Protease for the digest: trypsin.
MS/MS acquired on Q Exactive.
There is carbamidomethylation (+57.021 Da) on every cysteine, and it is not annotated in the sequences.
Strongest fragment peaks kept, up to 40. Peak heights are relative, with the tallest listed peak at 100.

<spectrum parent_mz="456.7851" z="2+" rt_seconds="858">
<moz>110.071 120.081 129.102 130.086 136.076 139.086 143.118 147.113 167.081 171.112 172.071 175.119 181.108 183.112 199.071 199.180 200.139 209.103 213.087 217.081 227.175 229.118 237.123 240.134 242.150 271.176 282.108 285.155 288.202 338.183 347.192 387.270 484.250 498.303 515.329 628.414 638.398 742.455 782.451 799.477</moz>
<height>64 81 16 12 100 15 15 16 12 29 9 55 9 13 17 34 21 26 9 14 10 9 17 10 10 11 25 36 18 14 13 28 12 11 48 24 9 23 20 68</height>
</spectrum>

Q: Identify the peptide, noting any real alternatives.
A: LGNLQIVR
How sure: 98%

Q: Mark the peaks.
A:
143.118 a2+
171.112 b2+
175.119 y1+
285.155 b3+
387.270 y3+
498.303 y4-NH3+
515.329 y4+
628.414 y5+
742.455 y6+
782.451 y7-NH3+
799.477 y7+

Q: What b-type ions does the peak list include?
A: b2 and b3.

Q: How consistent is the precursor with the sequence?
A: Since the calculated m/z is 456.7849, the error works out to +0.4 ppm.

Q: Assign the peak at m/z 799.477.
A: It is y7+ at m/z 799.477: the last 7 residues (GNLQIVR), charge 1+.